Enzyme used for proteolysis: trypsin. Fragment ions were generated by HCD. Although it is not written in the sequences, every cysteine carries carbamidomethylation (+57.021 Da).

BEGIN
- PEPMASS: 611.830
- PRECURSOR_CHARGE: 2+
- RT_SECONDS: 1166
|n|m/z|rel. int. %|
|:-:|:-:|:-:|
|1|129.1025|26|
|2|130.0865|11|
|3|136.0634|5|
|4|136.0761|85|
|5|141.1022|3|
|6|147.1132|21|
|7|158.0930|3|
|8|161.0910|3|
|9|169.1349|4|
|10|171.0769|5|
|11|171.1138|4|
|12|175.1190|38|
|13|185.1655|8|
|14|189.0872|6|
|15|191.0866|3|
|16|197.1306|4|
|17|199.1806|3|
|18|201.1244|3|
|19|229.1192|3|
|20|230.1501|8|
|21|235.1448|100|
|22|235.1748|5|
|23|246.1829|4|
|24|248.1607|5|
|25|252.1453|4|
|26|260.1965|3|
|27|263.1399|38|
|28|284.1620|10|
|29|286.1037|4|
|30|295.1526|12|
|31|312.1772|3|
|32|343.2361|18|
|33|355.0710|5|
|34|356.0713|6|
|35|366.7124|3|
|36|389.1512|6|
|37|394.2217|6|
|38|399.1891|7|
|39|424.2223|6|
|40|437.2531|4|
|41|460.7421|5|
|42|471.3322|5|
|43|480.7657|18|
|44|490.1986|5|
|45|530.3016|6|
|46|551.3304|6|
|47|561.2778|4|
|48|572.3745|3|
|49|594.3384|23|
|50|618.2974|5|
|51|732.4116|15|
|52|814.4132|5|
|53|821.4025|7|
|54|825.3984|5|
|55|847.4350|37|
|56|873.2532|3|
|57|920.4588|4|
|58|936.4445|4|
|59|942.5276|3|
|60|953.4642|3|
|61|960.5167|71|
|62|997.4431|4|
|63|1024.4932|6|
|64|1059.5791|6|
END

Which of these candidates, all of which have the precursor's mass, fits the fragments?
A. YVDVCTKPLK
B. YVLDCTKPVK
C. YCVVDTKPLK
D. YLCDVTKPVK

B - YVLDCTKPVK. b and y ions matched: 7 for A, 14 for B, 4 for C and 7 for D.

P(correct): 99%
Assigned peaks: 129.1025 -> y1-H2O, 130.0865 -> y1-NH3, 136.0761 -> immonium Y, 147.1132 -> y1, 169.1349 -> int. PV-CO, 197.1306 -> int. PV, 201.1244 -> int. LD-CO, 229.1192 -> int. LD, 230.1501 -> int. TK, 235.1448 -> a2, 246.1829 -> y2, 263.1399 -> b2, 343.2361 -> y3, 366.7124 -> y6^2, 389.1512 -> int. LDC, 424.2223 -> y7^2, 471.3322 -> y4, 480.7657 -> y8^2, 490.1986 -> int. LDCT, 530.3016 -> y9^2, 572.3745 -> y5, 732.4116 -> y6, 847.4350 -> y7, 960.5167 -> y8, 1059.5791 -> y9